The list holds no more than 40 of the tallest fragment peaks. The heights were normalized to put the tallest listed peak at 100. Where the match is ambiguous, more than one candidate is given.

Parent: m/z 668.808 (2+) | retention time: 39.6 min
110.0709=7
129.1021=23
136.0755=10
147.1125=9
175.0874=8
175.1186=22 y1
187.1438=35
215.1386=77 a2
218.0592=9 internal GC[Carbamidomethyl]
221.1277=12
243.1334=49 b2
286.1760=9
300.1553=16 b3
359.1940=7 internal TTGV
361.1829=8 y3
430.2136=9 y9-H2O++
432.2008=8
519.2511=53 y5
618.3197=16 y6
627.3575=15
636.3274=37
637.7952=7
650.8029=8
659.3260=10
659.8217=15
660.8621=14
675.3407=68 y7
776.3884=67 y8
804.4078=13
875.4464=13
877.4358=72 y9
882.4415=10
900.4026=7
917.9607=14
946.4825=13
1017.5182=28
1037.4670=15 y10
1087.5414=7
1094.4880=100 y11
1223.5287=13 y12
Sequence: LEGC[Carbamidomethyl]TTGVSAADR
Assignment confidence: 99%
Mods: carbamidomethylation on C4; Molecular formula: C52H89N17O22S; Calculated monoisotopic mass: 1335.6089 Da; Bond coverage: 10 of 12; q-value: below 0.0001; Species: Bacteroides intestinalis; Neutral mass: 1335.601 Da; Residues whose order the peaks leave open: S9-A10, A11-D12

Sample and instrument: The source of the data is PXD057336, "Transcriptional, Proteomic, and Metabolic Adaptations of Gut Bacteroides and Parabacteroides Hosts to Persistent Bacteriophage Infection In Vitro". Digested with trypsin. These are HCD spectra acquired on Orbitrap Exploris 480.